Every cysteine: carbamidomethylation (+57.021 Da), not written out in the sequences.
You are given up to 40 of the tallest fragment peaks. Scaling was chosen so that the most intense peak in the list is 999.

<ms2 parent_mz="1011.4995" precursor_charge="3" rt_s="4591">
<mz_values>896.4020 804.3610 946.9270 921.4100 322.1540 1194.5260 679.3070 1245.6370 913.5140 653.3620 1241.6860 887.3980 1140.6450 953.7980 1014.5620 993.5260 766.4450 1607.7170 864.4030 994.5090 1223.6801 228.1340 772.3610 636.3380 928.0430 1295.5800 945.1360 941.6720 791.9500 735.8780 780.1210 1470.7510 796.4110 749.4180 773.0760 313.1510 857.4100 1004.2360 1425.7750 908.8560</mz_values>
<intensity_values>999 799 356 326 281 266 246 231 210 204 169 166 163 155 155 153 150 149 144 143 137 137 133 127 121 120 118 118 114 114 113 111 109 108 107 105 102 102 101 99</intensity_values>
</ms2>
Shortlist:
- INPGTGIIFNITPSPGGTTCLGNAELDM(+15.99)R | 90%
PTMs: oxidation on M28
Chemical formula: C129H210N36O44S2
Monoisotopic mass: 3031.4743 Da
Precursor mass error: +0.8 ppm
Cleavages seen: 12 of 28
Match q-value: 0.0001
From protein: FAD Malate-dehydrogenase (MDH-FAD) (TGME49_288500, S8GHC9)
Position in protein: 494-522
Labelled peaks: b2 at 228.13, internal-PGTG at 313.15, y2 at 322.15, b7-NH3 at 636.34, b7 at 653.36, y5 at 679.31, b8-NH3 at 749.42, b8 at 766.45, y15-CH4SO(2+) at 772.36, y15(2+) at 804.36, y8-CH4SO at 857.41, y17-CH4SO(2+) at 864.40, y17-H2O(2+) at 887.40, y17(2+) at 896.40, b9 at 913.51, y8 at 921.41, y18(2+) at 946.93, b11 at 1140.65, y10 at 1194.53, b12-H2O at 1223.68, b12 at 1241.69, y11 at 1295.58, b14 at 1425.78, y15 at 1607.72

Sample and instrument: The analysed material came from Toxoplasma gondii ME49. Conditions of this sample: extract: streptavidin enrichment of biotinylated proteins, in-gel tryptic digest. Enzymatic digestion was performed using trypsin.